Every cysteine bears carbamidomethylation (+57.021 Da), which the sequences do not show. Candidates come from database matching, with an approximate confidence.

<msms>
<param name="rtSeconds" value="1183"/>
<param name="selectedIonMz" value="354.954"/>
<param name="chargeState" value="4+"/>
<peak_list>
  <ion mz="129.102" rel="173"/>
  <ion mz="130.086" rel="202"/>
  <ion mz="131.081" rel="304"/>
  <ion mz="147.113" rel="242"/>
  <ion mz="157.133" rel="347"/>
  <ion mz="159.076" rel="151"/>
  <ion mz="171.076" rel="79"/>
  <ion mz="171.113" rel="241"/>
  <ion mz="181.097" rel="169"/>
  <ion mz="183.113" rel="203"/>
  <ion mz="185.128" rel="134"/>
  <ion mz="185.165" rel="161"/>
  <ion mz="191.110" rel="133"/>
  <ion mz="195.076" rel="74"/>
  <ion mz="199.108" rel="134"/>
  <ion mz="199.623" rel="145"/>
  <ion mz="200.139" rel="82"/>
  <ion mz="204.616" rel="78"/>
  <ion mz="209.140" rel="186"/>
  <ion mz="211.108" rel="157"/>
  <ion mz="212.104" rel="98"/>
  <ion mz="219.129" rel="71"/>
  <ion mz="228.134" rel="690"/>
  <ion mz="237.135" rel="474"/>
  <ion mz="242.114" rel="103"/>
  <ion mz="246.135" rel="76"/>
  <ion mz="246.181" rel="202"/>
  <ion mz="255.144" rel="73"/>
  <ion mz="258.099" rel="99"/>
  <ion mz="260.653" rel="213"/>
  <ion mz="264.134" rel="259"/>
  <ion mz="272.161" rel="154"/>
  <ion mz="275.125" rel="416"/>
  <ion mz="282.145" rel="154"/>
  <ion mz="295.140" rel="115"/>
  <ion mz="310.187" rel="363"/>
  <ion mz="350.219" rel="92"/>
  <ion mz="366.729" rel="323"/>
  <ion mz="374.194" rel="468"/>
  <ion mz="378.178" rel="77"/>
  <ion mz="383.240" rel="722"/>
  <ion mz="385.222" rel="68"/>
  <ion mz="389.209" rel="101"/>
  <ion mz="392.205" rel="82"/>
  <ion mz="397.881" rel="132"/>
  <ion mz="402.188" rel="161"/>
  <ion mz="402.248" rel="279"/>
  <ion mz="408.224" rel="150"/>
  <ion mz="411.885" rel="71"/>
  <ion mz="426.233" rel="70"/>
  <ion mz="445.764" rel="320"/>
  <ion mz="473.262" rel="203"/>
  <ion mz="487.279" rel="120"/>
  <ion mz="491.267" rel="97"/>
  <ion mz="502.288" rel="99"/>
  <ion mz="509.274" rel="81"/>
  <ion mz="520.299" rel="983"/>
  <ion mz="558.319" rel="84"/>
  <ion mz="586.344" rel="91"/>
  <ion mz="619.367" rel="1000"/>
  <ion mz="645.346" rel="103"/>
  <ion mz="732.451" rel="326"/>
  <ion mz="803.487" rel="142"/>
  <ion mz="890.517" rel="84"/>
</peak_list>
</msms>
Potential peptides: {"INPTTSAIVHHVK": 0.99}
Modifications: none
Elemental formula: C63H105N19O18
Matched intensity: 79%
Bonds covered: 10 of 12
Protein: NADH-quinone oxidoreductase subunit M (nuoM, A0A0D8FWL1)
Protein positions: 476-488
Fragment ions:
- 129.102: y(1)-H2O
- 130.086: y(1)-NH3
- 131.081: SA-CO internal
- 147.113: y(1)
- 157.133: AI-CO internal
- 159.076: SA internal
- 171.113: PT-CO internal
- 181.097: PT-H2O internal
- 185.128: AI internal
- 199.108: PT internal
- 200.139: a(2)
- 209.140: VH-CO internal
- 211.108: b(2)-NH3
- 212.104: NP internal
- 228.134: b(2)
- 237.135: VH internal
- 246.181: y(2)
- 260.653: y(4)++
- 272.161: SAI internal
- 275.125: HH internal
- 310.187: y(5)++
- 350.219: IVH internal
- 366.729: y(6)++
- 374.194: VHH internal
- 383.240: y(3)
- 402.248: y(7)++
- 408.224: b(4)-H2O
- 426.233: b(4)
- 445.764: y(8)++
- 473.262: VHHV internal
- 487.279: y(9)-H2O++
- 502.288: y(4)-H2O
- 509.274: b(5)-H2O
- 520.299: y(4)
- 619.367: y(5)
- 732.451: y(6)
- 803.487: y(7)
- 890.517: y(8)

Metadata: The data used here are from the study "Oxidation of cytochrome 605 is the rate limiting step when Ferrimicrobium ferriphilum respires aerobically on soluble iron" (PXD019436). The sample was prepared from Ferrimicrobium acidiphilum DSM 19497. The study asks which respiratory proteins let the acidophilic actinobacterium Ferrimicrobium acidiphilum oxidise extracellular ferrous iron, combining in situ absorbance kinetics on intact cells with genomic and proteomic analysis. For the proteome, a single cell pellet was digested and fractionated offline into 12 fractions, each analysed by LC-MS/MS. The peptides come from proteins digested with trypsin. The measurements used Orbitrap Fusion as the mass spectrometer and HCD for fragmentation.